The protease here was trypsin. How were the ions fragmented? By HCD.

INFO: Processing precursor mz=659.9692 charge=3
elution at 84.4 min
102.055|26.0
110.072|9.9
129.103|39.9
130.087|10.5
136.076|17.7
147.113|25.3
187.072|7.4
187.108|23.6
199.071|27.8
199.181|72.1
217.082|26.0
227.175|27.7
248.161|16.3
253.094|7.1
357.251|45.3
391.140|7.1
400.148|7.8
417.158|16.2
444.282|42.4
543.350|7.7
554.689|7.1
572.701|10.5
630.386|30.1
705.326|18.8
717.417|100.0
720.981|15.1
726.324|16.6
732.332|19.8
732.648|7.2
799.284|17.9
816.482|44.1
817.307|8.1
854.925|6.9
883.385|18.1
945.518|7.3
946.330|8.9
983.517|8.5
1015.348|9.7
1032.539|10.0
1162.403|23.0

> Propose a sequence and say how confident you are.
N[Deamidated]HSDSSTSESEVSSVSPLK
Confidence: confident

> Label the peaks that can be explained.
147.113 = y(1); 357.251 = y(3); 444.282 = y(4); 543.350 = y(5); 630.386 = y(6); 717.417 = y(7); 816.482 = y(8); 945.518 = y(9); 253.094 = b(2); 817.307 = b(8); 946.330 = b(9); 1162.403 = b(11); 129.103 = y(1)-H2O; 130.087 = y(1)-NH3; 799.284 = b(8)-H2O; 400.148 = b(8)-H2O 2+; 1015.348 = b(10)-H2O; 572.701 = b(11)-H2O 2+; 187.108 = VS internal; 199.071 = SE-H2O internal; 217.082 = SE internal; 102.055 = Imm-E; 110.072 = Imm-H

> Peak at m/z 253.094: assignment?
The annotation at m/z 253.094 is b(2), which stands for the first 2 residues (NH), charge 1+.

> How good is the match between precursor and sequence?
+2.4 ppm, based on a calculated m/z of 659.9676.

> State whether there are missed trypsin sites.
Missed sites: 0.

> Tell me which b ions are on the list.
b2, b8, b9 and b11.